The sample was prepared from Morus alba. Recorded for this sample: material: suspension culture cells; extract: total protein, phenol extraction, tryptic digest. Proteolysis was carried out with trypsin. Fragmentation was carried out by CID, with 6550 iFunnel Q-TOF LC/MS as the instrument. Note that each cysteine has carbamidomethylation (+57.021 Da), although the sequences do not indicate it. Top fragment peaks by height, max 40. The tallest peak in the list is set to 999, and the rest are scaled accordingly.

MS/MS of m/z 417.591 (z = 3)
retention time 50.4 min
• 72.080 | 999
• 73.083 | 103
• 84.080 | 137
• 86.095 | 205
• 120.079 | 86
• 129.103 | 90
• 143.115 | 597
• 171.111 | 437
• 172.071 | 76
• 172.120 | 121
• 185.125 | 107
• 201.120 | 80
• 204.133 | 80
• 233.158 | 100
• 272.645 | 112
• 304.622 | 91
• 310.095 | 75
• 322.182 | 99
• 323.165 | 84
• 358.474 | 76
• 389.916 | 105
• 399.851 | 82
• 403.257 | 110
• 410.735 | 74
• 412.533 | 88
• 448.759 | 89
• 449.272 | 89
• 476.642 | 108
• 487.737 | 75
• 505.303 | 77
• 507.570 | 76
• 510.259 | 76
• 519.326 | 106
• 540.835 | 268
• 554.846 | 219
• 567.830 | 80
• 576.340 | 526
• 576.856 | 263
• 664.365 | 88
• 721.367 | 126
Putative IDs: no confident match